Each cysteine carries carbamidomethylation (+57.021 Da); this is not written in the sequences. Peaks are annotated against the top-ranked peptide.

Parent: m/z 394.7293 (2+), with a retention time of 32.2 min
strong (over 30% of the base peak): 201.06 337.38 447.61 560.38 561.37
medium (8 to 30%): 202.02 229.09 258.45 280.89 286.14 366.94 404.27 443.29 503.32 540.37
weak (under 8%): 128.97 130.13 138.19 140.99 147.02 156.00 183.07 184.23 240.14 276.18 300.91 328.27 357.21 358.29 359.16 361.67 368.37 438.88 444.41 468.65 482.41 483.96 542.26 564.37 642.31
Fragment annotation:
147.02 → y1
276.18 → y2
404.27 → y3
503.32 → y4
560.38 → y5
280.89 → y5 2+
337.38 → y6 2+
229.09 → b2
286.14 → b3
642.31 → b6
542.26 → y5-H2O
201.06 → a2
357.21 → a4
561.37 → y5 M+1
Leading candidate: DLGVKEK
Match confidence: firm, 99%
Modifications: none
Intensity explained: 66%
Protein match: Alcohol dehydrogenase 4 (adh4, Q09669)
Organism: Schizosaccharomyces pombe
Measured neutral mass: 787.444 Da
Order not fixed by the main ion series: none

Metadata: The sample derives from Schizosaccharomyces pombe OY26. Recorded for this sample: strain: oy26; material: whole cell lysate; extract: in-gel digest with AspN. The protease here was Asp-N. Setup: LTQ Orbitrap Elite, CID. Expect fragment mass errors of up to 0.5 m/z.